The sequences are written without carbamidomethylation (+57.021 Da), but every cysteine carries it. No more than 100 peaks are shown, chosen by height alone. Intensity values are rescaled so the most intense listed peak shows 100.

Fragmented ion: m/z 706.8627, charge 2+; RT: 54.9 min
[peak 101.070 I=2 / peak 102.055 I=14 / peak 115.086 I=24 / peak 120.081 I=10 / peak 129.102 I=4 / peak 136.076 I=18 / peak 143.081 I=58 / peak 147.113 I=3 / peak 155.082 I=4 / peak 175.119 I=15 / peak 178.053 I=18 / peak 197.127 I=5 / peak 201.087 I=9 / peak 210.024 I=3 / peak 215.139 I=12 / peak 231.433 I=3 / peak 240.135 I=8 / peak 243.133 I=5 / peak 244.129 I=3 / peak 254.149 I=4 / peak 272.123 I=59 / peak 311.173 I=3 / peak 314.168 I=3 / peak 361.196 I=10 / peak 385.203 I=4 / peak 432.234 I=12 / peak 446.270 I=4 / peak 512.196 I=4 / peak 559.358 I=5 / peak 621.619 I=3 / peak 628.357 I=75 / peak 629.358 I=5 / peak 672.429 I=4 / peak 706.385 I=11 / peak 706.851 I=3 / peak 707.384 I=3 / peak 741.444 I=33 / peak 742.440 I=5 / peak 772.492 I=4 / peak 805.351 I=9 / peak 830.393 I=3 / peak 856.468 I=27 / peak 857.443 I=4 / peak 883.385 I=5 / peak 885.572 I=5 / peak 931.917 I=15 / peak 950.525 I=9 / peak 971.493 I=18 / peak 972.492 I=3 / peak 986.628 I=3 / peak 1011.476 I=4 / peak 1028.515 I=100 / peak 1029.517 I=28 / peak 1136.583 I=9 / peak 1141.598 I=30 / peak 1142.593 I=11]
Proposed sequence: AAELGDDLPVAWR
Conf.: near certain, 99%
Modifications: none; Chemical formula: C63H97N17O20; Monoisotopic mass: 1411.7096 Da; Precursor error: +0.9 ppm; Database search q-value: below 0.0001; Observed mass: 1411.711 Da; Residues the ladder does not order: P9-V10
What each peak is: 1028.515 is y9+, 628.357 is y5+, 272.123 is b3+, 143.081 is b2+, 741.444 is y6+, 1141.598 is y10+, 1029.517 is y9+ M+1, 856.468 is y7+, 115.086 is a2+, 971.493 is y8+, 175.119 is y1+, 102.055 is Imm-E, 432.234 is y3+, 215.139 is int. EL-CO, 1142.593 is y10+ M+1, 361.196 is y2+, 201.087 is int. AE, 197.127 is int. PV, 629.358 is y5+ M+1, 243.133 is int. EL, 385.203 is b4+, 972.492 is y8+ M+1, 314.168 is int. AEL, 244.129 is a3+

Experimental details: Taxon: Amycolatopsis mediterranei S699. The sample: material: cells. The proteins were cleaved with trypsin. Run on Q Exactive.